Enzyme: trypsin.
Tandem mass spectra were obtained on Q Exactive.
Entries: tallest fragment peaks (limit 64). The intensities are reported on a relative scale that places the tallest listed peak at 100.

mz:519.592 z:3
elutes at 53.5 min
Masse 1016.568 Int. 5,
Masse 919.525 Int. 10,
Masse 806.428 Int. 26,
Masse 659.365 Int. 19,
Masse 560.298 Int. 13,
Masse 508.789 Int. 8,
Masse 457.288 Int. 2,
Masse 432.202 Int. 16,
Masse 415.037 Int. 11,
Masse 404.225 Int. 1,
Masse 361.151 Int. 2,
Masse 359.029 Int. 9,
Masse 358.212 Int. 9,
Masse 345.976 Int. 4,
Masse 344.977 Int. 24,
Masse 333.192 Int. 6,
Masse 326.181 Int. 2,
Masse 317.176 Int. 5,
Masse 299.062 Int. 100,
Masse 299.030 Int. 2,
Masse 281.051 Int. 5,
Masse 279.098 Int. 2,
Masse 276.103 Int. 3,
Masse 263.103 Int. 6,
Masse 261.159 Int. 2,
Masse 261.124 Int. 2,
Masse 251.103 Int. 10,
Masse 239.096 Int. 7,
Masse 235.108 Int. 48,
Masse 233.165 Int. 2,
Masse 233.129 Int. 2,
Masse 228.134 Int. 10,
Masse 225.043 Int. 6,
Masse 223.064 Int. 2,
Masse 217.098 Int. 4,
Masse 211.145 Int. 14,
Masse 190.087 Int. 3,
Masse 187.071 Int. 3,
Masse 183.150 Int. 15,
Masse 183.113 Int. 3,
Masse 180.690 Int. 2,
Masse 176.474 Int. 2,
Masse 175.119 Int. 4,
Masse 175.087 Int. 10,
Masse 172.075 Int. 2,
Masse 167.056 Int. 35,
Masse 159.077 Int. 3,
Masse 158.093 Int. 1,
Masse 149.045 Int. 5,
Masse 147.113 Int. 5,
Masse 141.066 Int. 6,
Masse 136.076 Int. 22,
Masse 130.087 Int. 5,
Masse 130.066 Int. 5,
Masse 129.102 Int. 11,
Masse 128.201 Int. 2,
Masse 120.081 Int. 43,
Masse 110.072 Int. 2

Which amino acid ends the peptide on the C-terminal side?
Arginine, symbol R.

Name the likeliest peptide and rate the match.
DFDYPLFVKPC[Carbamidomethyl]R
Estimated probability: 0.99

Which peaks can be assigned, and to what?
120.081,Imm-F
136.076,Imm-Y
158.093,y1-NH3
175.119,y1
235.108,a2
263.103,b2
358.212,PLF internal
432.202,y3
508.789,y8^2
560.298,y4
659.365,y5
806.428,y6
919.525,y7
1016.568,y8

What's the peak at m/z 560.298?
Peak m/z 560.298 -> y4: the last 4 residues (KPCR), charge 1+.

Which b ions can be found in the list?
b2.

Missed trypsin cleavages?
No, none.

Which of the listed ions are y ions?
y1, y3, y4, y5, y6, y7 and y8.